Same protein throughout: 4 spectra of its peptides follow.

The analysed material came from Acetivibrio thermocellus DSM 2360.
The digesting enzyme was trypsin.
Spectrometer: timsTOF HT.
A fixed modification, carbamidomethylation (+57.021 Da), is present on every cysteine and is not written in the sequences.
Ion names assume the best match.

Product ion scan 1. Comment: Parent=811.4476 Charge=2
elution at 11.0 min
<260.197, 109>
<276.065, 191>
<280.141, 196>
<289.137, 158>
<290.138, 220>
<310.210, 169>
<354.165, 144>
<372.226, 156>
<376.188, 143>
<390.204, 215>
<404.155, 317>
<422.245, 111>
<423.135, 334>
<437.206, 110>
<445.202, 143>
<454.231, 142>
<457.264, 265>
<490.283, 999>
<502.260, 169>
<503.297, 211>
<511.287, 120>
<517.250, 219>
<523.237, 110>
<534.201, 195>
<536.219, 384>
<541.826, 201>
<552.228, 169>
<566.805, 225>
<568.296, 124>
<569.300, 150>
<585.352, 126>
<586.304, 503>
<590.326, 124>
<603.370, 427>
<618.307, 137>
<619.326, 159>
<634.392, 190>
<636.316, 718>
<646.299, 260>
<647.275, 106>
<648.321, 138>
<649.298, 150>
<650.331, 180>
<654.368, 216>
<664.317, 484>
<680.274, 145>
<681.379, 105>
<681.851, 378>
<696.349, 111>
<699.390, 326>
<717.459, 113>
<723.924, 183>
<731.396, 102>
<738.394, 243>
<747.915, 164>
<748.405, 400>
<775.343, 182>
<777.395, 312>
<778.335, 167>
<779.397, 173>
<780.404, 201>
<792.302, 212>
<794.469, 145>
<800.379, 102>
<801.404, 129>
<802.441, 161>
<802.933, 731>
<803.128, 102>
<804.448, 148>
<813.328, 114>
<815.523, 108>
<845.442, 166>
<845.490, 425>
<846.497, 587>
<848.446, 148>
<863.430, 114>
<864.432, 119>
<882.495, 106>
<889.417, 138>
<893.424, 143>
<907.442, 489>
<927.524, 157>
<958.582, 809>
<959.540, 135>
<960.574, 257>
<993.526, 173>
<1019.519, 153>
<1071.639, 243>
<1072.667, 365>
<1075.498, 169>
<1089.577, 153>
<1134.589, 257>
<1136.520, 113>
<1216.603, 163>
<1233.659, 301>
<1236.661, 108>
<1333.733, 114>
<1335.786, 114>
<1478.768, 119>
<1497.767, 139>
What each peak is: y2 260.197 | y4 490.283 | y5 603.370 | y7 845.490 | y8 958.582 | b2 289.137 | b3 404.155 | b5 664.317 | b6 777.395 | b8 1019.519 | b9^2+ 566.805 | b10 1233.659 | b11^2+ 681.851 | b12^2+ 738.394 | y5-H2O 585.352 | b4-NH3 534.201 | b5-H2O 646.299 | b5-NH3 647.275 | b7-NH3 889.417 | b7-NH3^2+ 445.202 | a5 636.316 | prec-H2O^2+ 802.441 | prec-NH3^2+ 802.933 | DFI internal 376.188 | CDF internal 423.135 | EILT internal 457.264 | CDFI internal 536.219
Shortlist: {"KCDFIIEILTELK": "99%"}

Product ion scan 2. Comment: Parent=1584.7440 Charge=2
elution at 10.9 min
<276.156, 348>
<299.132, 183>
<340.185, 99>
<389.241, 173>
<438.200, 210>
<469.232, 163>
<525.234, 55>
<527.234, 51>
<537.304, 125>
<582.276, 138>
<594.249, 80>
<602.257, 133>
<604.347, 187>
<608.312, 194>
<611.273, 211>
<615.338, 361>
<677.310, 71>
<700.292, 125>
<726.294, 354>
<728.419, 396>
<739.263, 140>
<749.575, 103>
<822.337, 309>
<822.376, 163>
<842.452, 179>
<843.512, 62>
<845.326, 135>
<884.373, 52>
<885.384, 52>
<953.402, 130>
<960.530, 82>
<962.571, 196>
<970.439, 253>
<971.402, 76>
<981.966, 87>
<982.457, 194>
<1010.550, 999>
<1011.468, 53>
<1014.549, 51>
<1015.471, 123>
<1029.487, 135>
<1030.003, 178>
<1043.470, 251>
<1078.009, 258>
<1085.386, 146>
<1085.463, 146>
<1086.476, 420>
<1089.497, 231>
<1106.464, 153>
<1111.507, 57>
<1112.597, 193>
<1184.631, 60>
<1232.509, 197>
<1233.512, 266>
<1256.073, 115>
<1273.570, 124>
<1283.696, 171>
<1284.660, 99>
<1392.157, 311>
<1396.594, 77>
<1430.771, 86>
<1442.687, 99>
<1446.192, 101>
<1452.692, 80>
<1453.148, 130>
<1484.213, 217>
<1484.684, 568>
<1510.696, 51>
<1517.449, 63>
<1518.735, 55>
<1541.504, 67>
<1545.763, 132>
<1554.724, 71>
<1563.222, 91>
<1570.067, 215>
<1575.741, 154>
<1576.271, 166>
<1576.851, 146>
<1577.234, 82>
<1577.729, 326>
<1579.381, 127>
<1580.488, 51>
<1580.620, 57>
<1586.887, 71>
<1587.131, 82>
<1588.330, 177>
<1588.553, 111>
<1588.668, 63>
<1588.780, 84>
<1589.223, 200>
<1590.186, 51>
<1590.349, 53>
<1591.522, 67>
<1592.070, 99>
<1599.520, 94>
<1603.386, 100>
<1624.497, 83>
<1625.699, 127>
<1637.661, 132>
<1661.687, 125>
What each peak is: y2 276.156 | y3 389.241 | y5 615.338 | y6 728.419 | y7 842.452 | y9 1010.550 | y12 1283.696 | y13 1430.771 | y14 1545.763 | y24^2+ 1392.157 | y26^2+ 1484.213 | b3 299.132 | b6 611.273 | b7 726.294 | b9 970.439 | b10 1085.463 | b11 1232.509 | y27-H2O^2+ 1518.735 | b6-NH3 594.249 | b8-NH3 822.376 | b9-NH3 953.402 | prec-H2O^2+ 1575.741 | LPE internal 340.185 | PEIE internal 469.232 | PQDLMD internal 700.292 | b11 isotope 1233.512
Shortlist: {"NSPSPQDLMDFYIDDFTATPANLPEIEK": "99%"}

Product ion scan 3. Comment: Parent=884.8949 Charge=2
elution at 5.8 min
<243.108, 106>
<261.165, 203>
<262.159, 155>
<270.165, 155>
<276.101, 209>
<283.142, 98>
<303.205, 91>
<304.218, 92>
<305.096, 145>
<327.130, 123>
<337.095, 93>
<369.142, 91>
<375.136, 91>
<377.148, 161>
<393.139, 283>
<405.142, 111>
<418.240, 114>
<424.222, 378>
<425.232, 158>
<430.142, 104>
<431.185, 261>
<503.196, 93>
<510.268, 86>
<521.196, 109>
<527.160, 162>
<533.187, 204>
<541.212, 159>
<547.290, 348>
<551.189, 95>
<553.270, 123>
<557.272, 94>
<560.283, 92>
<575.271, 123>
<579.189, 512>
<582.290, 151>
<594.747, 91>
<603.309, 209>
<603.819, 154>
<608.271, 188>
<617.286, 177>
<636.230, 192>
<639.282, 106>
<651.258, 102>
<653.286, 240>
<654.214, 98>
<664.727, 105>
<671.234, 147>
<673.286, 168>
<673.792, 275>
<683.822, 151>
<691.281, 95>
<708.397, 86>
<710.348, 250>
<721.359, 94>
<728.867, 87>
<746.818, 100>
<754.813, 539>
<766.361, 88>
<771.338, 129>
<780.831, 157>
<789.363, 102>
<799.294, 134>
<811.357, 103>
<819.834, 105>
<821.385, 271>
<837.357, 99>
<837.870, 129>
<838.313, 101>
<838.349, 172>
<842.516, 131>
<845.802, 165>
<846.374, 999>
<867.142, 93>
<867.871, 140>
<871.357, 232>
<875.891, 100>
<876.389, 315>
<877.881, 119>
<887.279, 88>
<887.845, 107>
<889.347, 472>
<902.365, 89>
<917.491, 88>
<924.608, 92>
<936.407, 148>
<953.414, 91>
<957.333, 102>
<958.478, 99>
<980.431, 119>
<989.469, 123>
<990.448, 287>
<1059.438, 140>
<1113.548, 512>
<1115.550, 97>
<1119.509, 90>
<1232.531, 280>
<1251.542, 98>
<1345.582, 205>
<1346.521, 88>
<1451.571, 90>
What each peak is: y3 418.240 | y4 547.290 | y5 710.348 | y7 953.414 | y10 1345.582 | y10^2+ 673.286 | y11^2+ 754.813 | b3 424.222 | b5 653.286 | b8 1059.438 | y6-H2O 821.385 | y7-NH3 936.407 | y12-NH3^2+ 819.834 | prec-H2O^2+ 875.891 | prec-NH3^2+ 876.389 | YND internal 393.139 | y10^2+ isotope 673.792
Shortlist: {"LFYNDYNEYEDRK": "99%"}

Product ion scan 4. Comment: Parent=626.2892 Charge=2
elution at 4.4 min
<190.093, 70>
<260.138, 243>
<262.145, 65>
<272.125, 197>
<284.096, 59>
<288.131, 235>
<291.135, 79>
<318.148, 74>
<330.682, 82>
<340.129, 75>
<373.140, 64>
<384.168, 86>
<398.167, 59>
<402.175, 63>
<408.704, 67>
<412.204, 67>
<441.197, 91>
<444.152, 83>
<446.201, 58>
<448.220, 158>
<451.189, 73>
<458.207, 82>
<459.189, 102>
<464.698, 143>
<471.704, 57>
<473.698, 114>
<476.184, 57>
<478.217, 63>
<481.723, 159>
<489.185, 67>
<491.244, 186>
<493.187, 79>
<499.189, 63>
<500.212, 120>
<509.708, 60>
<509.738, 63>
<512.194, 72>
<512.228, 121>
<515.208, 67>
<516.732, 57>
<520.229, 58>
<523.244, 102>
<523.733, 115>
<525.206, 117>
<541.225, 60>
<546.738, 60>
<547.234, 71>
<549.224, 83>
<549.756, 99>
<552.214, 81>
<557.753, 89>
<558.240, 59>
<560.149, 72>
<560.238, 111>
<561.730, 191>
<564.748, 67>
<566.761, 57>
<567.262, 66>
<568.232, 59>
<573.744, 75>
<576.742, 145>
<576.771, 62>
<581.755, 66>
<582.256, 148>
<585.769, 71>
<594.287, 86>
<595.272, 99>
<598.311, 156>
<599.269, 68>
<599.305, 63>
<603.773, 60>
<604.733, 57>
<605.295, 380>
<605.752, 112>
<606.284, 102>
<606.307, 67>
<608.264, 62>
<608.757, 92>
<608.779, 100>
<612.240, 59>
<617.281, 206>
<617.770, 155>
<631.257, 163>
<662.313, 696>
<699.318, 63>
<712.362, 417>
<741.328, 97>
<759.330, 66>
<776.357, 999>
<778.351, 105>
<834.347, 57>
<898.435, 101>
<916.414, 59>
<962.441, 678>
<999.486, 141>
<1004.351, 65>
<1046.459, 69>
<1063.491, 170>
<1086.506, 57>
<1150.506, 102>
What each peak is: y2 262.145 | y5 605.295 | y6 662.313 | y7 776.357 | y8 962.441 | y8^2+ 481.723 | y9 1063.491 | y10 1150.506 | y7-CH4SO 712.362 | y7-NH3 759.330 | y8-CH4SO 898.435 | y9-CH4SO 999.486 | y9-NH3 1046.459 | y9-H2O^2+ 523.244 | y9-NH3^2+ 523.733 | y10-H2O^2+ 566.761 | y10-NH3^2+ 567.262 | b3-H2O 272.125 | b4-H2O 458.207 | prec-CH4SO^2+ 594.287 | prec-H2O^2+ 617.281 | prec-NH3^2+ 617.770 | TWN-H2O internal 384.168 | TWN internal 402.175 | PM(ox)VD internal 459.189
Shortlist: {"TSTWNGPM(ox)VDK": "98%"}

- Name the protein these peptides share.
  Beta-xylanase (Cthe_1838, A3DGI0).

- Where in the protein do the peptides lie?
  TSTWNGPMVDK (75-85), NSPSPQDLMDFYIDDFTATPANLPEIEK (167-194), LFYNDYNEYEDRK (403-415), KCDFIIEILTELK (415-427).

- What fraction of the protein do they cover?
  64 of 619 residues (10%).